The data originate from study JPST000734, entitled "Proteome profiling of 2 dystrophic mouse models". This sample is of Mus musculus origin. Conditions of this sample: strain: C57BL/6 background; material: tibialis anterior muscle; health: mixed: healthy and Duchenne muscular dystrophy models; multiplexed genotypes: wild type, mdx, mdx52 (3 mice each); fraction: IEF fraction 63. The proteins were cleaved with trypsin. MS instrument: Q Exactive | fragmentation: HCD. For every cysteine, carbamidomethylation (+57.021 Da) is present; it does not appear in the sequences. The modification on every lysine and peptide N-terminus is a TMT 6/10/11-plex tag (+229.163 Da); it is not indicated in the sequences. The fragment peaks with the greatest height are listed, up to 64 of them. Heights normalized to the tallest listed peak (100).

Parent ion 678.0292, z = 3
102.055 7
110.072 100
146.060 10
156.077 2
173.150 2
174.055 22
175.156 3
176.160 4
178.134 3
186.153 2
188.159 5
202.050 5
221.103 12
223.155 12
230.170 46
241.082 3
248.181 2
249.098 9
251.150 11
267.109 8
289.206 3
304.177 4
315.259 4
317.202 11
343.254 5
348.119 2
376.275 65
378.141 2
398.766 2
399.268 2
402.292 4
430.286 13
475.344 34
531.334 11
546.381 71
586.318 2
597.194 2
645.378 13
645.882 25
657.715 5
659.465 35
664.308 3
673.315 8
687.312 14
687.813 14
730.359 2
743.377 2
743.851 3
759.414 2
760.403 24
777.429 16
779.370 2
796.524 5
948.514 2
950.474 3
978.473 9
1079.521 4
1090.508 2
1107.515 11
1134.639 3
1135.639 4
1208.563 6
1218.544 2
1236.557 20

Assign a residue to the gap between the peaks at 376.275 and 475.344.
They sit 99.069 apart, and that matches valine (V) (residue mass 99.068).

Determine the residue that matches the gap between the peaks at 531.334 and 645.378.
The interval measures 114.044 and matches asparagine (N), residue mass 114.043.

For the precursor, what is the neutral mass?
By the relation M = (m/z − 1.00728) × 3, M is 2031.066 Da.

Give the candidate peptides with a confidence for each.
SLTNDW[Dioxidation]EEHLAVK (0.90)

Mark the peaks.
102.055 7 immonium E
110.072 100 immonium H
146.060 10 none
156.077 2 none
173.150 2 none
174.055 22 none
175.156 3 none
176.160 4 none
178.134 3 none
186.153 2 none
188.159 5 none
202.050 5 none
221.103 12 none
223.155 12 int. HL-CO
230.170 46 intact tag
241.082 3 none
248.181 2 none
249.098 9 int. EH-H2O
251.150 11 int. HL
267.109 8 int. EH
289.206 3 a1
304.177 4 none
315.259 4 none
317.202 11 b1
343.254 5 none
348.119 2 int. W[Dioxidation]E
376.275 65 y1
378.141 2 none
398.766 2 y5 2+
399.268 2 none
402.292 4 a2
430.286 13 b2
475.344 34 y2
531.334 11 b3
546.381 71 y3
586.318 2 none
597.194 2 none
645.378 13 b4
645.882 25 none
657.715 5 none
659.465 35 y4
664.308 3 none
673.315 8 none
687.312 14 b9 2+
687.813 14 b9 2+ iso1
730.359 2 none
743.377 2 b5-NH3
743.851 3 b10 2+
759.414 2 none
760.403 24 b5
777.429 16 none
779.370 2 b11 2+
796.524 5 y5
948.514 2 none
950.474 3 a6
978.473 9 b6
1079.521 4 a7
1090.508 2 none
1107.515 11 b7
1134.639 3 none
1135.639 4 none
1208.563 6 a8
1218.544 2 b8-H2O
1236.557 20 b8

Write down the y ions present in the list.
y1, y2, y3, y4 and y5.